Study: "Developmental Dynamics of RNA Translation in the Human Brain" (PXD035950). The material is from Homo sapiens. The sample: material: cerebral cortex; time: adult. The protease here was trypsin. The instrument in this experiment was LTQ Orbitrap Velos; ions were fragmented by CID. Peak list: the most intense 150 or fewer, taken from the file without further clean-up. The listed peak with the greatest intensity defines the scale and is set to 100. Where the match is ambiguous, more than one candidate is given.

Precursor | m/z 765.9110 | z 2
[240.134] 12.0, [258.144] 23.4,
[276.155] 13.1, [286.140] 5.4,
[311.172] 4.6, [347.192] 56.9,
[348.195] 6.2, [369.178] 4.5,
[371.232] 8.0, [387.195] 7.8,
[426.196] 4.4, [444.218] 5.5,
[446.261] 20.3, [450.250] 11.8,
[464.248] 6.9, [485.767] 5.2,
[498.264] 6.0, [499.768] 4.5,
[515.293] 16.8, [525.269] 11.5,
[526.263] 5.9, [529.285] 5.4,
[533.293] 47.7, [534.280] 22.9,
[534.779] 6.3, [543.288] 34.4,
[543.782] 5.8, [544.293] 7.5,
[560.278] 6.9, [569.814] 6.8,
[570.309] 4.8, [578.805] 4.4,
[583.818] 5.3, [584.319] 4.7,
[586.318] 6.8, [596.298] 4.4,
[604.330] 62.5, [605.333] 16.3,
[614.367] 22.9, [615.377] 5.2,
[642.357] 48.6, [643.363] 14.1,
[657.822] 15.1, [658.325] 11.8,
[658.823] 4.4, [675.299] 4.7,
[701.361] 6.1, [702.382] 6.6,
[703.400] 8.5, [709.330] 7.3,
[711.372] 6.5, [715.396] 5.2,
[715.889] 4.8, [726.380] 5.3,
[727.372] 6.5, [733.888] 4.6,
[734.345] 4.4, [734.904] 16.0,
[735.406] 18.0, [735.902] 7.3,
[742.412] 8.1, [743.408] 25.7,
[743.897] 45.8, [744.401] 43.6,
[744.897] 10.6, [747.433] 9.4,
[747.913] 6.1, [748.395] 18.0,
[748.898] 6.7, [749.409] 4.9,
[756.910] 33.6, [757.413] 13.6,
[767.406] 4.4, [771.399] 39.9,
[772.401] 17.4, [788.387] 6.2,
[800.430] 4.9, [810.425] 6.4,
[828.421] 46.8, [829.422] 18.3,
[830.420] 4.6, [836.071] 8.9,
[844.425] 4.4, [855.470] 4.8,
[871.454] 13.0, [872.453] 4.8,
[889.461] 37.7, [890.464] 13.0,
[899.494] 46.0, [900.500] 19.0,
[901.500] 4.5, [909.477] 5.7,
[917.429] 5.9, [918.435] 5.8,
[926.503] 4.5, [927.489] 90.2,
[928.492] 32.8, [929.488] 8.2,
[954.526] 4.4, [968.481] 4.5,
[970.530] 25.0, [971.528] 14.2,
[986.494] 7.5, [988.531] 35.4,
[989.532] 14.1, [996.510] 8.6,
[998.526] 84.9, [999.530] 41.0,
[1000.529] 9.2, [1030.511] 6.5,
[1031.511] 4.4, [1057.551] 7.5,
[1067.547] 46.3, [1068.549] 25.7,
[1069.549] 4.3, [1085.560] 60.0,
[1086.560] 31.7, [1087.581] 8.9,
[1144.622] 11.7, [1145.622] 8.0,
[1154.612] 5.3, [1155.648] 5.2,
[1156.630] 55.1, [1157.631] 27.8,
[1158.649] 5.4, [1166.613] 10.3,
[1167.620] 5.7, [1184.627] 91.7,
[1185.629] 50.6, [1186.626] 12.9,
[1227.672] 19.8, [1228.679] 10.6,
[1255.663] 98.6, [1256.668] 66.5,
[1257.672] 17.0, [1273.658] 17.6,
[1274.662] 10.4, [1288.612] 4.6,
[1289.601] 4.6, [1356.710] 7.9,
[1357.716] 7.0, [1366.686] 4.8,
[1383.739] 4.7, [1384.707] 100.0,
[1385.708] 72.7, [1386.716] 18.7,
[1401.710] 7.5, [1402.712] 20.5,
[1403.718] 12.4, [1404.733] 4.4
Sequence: TREGVVQ(+0.98)GVASVAEK
How sure: confident
Precursor mass error: +1.6 ppm | Bond coverage: 13 of 14 | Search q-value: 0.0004 | Source protein: Beta-synuclein (SNCB, Q16143) | Position in protein: 44-58 | Taxon: Homo sapiens | Measured neutral mass: 1529.807 Da | Order not fixed by the main ion series: T1-R2
Peak identities: 276.155 y(2); 347.192 y(3); 446.261 y(4); 533.293 y(5); 604.330 y(6); 703.400 y(7); 889.461 y(9); 988.531 y(10); 1144.622 y(12); 1273.658 y(13); 387.195 b(3); 444.218 b(4); 543.288 b(5); 642.357 b(6); 771.399 b(7); 828.421 b(8); 927.489 b(9); 464.248 b(9)^2; 998.526 b(10); 499.768 b(10)^2; 1085.560 b(11); 1184.627 b(12); 1255.663 b(13); 1384.707 b(14); 258.144 y(2)-18; 586.318 y(6)-18; 742.412 y(8)-18; 871.454 y(9)-18; 485.767 y(10)-18^2; 526.263 b(5)-17; 909.477 b(9)-18; 1067.547 b(11)-18; 534.280 b(11)-18^2; 1166.613 b(12)-18; 1366.686 b(14)-18; 515.293 a(5); 743.408 a(7); 800.430 a(8); 899.494 a(9); 970.530 a(10); 1156.630 a(12); 1227.672 a(13); 1356.710 a(14); 756.910 parent-18^2; 286.140 internal EGV; 348.195 y(3) M+1; 534.779 b(11)-18^2 M+1; 544.293 b(5) M+1; 605.333 y(6) M+1; 643.363 b(6) M+1; 757.413 parent-18^2 M+1; 772.401 b(7) M+1; 829.422 b(8) M+1; 830.420 b(8) M+2; 872.453 y(9)-18 M+1; 890.464 y(9) M+1; 900.500 a(9) M+1; 901.500 a(9) M+2; 928.492 b(9) M+1; 929.488 b(9) M+2; 971.528 a(10) M+1; 989.532 y(10) M+1; 999.530 b(10) M+1; 1000.529 b(10) M+2; 1068.549 b(11)-18 M+1; 1069.549 b(11)-18 M+2; 1086.560 b(11) M+1; 1145.622 y(12) M+1; 1157.631 a(12) M+1; 1167.620 b(12)-18 M+1; 1185.629 b(12) M+1; 1186.626 b(12) M+2; 1228.679 a(13) M+1; 1256.668 b(13) M+1; 1257.672 b(13) M+2; 1274.662 y(13) M+1; 1357.716 a(14) M+1; 1385.708 b(14) M+1; 1386.716 b(14) M+2